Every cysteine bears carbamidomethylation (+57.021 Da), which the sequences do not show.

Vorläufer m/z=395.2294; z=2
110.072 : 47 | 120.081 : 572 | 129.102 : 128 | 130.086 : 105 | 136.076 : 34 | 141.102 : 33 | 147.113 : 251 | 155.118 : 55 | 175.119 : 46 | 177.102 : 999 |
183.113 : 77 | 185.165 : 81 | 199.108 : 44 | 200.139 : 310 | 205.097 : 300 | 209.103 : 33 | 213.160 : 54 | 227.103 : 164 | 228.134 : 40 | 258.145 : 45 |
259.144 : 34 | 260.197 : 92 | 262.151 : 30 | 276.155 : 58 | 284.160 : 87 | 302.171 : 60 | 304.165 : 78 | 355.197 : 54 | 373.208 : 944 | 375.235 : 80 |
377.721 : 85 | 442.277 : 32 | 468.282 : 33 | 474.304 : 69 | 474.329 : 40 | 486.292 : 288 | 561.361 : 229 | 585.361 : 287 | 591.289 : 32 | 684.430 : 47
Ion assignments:
120.081	imm. F
129.102	y1-H2O
130.086	y1-NH3
147.113	y1
177.102	a2
185.165	internal VL-CO
199.108	internal PE-CO
205.097	b2
213.160	internal VL
227.103	internal PE
258.145	y2-H2O
276.155	y2
304.165	b3
355.197	y3-H2O
373.208	y3
468.282	y4-H2O
486.292	y4
585.361	y5
Sequences that fit:
  GFVLPEK, probability 98%
PTMs: none | Precursor mass error: +1.3 ppm | Cleavages seen: 5 of 6 | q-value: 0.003 | Observed mass: 788.444 Da

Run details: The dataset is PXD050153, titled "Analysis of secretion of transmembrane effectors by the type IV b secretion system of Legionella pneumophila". organism=Legionella pneumophila. Digestion was done with trypsin. Instrument: Q Exactive; fragmentation: HCD.